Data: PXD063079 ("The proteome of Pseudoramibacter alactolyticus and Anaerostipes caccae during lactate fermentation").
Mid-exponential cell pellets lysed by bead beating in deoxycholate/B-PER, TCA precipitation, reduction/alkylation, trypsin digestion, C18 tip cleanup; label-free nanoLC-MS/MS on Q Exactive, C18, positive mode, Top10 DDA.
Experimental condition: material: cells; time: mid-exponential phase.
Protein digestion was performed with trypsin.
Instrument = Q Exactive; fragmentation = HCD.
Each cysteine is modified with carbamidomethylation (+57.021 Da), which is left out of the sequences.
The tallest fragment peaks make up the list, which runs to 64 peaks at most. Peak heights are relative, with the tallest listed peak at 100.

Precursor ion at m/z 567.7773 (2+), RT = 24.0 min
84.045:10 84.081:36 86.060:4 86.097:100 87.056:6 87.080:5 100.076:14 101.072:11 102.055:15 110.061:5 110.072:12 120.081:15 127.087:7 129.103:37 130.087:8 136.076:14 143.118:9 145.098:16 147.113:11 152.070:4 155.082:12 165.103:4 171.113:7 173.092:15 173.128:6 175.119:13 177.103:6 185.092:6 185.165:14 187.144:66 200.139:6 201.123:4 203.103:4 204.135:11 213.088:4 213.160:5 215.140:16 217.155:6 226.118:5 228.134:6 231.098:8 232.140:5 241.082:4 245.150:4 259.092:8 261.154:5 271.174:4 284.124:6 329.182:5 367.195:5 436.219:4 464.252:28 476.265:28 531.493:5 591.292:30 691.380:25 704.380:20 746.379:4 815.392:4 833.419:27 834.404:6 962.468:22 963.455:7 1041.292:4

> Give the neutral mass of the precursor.
It comes to 1133.540 Da, via (m/z − 1.00728) × 2.

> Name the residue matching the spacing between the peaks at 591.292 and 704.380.
gap=113.088; residue=leucine or isoleucine (L/I); residue mass=113.084

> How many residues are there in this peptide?
Residues: 10.

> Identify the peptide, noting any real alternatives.
ATEEIDGMIR [almost certain, 99%]

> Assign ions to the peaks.
y1	175.12
y4	476.27
y5	591.29
y6	704.38
y7	833.42
y8	962.47
b2	173.09
y2-NH3	271.17
b2-H2O	155.08
b3-H2O	284.12
a2	145.10
imm E-H2O	84.05
imm L/I	86.10
imm E	102.06

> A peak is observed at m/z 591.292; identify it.
You are looking at y5 at m/z 591.292, which corresponds to the last 5 residues (DGMIR), charge 1+.